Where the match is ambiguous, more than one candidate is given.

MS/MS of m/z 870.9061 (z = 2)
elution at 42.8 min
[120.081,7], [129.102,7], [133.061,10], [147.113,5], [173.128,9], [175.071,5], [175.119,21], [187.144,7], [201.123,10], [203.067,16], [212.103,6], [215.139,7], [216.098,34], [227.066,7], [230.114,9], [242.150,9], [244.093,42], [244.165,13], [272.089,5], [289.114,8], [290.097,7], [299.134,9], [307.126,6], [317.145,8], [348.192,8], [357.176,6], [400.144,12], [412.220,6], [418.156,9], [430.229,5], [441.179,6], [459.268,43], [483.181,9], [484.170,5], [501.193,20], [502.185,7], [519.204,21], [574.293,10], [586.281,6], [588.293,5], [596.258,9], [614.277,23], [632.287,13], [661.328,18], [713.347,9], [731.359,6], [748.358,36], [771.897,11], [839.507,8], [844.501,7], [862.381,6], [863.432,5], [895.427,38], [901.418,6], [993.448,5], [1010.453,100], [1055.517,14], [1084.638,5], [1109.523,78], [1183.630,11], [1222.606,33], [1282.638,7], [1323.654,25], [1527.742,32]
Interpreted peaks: 1010.453 is y(9), 1109.523 is y(10), 459.268 is y(4), 895.427 is y(8), 748.358 is y(7), 216.098 is SQ internal, 1222.606 is y(11), 1323.654 is y(12), 614.277 is b(6)-H2O, 175.119 is y(1), 519.204 is b(5), 501.193 is b(5)-H2O, 661.328 is y(6), 203.067 is b(2), 632.287 is b(6), 400.144 is b(4)-H2O, 574.293 is y(5), 418.156 is b(4), 230.114 is QT internal, 299.134 is SQT-H2O internal, 713.347 is b(7)-H2O, 317.145 is SQT internal, 120.081 is immonium F, 187.144 is TL-CO internal, 290.097 is b(3), 215.139 is TL internal, 731.359 is b(7), 212.103 is QT-H2O internal, 272.089 is b(3)-H2O, 430.229 is SQTL internal, 993.448 is b(9), 175.071 is a(2)
Sequence: SDSQTLVDFSSDGQVR
Confidence: 99%
Close rivals: n/a
Matched intensity: 68%; Backbone bonds with an ion: 12 of 15; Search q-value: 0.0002; Source protein: Apolipophorin (PSYICH_LOCUS3168, A0A9P0CET2); Organism: Psylliodes chrysocephalus; Order not fixed by the main ion series: S1-D2, G13-V15

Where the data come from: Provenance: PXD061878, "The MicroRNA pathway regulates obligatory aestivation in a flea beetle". The sample originates from Psylliodes chrysocephalus. The sample: material: whole body, adult females (pool of 4). Proteins were digested with trypsin. Instrument and fragmentation method: Q Exactive, HCD.